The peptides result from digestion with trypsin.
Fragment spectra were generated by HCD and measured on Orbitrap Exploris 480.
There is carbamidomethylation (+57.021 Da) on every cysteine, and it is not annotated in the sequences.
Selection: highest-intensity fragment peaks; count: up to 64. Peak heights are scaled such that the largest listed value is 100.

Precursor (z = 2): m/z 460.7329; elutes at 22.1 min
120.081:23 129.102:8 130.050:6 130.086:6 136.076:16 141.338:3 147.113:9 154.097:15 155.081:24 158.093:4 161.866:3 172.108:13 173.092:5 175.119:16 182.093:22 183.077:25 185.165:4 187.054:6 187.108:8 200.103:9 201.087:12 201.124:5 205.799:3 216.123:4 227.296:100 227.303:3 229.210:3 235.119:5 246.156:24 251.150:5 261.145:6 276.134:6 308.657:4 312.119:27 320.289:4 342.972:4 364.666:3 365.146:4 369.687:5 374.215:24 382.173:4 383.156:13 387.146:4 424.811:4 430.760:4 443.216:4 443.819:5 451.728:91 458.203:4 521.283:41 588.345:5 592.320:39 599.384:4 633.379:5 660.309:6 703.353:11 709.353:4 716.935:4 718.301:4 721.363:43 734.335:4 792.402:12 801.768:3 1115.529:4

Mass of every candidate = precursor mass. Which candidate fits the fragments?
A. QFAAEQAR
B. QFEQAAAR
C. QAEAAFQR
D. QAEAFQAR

D
Per candidate, the matched b and y ions number 5 for A, 4 for B, 7 for C and 9 for D.

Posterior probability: 99%
Peak annotations: {"Imm-F": 120.081, "y1-NH3": 158.093, "a2": 172.108, "internal AE-CO": 173.092, "y1": 175.119, "b2-H2O": 182.093, "b2-NH3": 183.077, "b2": 200.103, "internal AE": 201.087, "y2": 246.156, "y4++": 261.145, "internal FQ": 276.134, "b3-NH3": 312.119, "y3": 374.215, "b4-H2O": 382.173, "b4-NH3": 383.156, "p-H2O++": 451.728, "y4": 521.283, "y5": 592.320, "y6-H2O": 703.353, "y6": 721.363, "y7": 792.402}